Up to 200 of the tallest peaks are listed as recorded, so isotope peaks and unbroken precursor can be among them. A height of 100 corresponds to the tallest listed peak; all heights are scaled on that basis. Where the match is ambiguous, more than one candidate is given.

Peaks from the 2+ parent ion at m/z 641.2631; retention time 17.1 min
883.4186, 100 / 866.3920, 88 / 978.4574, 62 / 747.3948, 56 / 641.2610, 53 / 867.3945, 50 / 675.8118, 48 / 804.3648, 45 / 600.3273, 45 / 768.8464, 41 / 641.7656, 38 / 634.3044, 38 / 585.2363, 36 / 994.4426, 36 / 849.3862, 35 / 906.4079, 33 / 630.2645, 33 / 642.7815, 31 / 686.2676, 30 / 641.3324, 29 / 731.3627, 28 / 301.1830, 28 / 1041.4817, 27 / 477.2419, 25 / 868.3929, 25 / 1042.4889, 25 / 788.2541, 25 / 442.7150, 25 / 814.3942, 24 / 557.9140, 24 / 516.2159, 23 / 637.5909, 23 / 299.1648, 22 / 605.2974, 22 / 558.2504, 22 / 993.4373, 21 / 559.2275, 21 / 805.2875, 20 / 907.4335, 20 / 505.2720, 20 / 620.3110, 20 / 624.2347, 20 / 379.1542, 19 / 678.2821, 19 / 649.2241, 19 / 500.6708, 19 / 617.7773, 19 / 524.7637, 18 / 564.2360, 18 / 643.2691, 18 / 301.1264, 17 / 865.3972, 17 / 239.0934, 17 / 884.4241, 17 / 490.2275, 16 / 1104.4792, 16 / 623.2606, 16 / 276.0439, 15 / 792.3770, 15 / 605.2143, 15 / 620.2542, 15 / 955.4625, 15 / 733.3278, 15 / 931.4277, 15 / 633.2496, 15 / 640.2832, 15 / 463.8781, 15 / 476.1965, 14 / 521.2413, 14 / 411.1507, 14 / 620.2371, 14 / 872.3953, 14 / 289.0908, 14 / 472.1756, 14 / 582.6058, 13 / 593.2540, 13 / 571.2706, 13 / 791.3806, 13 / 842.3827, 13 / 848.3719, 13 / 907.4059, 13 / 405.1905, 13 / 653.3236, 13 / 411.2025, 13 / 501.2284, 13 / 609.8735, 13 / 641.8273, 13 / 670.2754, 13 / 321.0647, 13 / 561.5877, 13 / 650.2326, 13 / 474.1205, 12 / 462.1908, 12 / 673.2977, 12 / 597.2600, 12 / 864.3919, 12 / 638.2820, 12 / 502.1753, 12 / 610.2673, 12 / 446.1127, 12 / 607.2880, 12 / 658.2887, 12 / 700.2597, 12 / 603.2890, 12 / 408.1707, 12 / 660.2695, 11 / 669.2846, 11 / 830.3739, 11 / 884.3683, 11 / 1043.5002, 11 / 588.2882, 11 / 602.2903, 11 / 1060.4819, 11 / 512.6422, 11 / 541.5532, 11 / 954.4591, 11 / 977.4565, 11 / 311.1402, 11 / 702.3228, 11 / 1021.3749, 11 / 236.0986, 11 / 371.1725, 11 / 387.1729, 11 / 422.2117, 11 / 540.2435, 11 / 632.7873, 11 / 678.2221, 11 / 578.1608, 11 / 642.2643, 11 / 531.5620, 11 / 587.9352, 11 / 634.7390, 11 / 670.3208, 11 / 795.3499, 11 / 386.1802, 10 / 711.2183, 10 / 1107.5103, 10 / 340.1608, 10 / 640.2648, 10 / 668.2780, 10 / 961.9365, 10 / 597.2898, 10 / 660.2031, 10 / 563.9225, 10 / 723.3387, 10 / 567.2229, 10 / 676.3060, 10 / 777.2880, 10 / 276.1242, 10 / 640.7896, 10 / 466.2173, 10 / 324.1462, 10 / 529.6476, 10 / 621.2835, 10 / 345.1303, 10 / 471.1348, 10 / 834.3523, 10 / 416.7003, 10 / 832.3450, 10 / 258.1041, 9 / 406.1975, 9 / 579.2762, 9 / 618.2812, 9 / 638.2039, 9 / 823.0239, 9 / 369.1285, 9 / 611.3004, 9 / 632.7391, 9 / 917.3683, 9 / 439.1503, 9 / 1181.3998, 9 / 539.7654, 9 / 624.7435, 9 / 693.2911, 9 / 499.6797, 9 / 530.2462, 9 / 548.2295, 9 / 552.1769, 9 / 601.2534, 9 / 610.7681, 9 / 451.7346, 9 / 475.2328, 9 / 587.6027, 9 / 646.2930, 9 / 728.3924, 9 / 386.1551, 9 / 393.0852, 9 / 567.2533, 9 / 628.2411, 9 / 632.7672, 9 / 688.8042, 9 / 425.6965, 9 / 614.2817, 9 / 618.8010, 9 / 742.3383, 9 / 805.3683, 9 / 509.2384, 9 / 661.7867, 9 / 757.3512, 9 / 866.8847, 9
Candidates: {"C[+57.0215]QSDWQC[+57.0215]LGK": "70%"}
Neutral mass: 1280.512 Da
Assignments:
477.2419: y4
605.2974: y5 +Q
791.3806: y6 +W
906.4079: y7 +D
993.4373: y8 +S
289.0908: b2 +C[+57.0215]Q
805.2875: b6
1104.4792: y9-NH3
474.1205: b4-NH3
660.2031: b5-NH3
788.2541: b6-NH3
777.2880: a6
641.2610: precursor++
641.7656: precursor++ 13C
642.2643: precursor++ 13C2
907.4059: y7 13C

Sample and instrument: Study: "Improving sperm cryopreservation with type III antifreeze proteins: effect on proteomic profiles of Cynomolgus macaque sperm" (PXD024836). Experimental condition: organism: Macaca fascicularis; material: sperm. Digested with trypsin. MS/MS acquired on timsTOF Pro.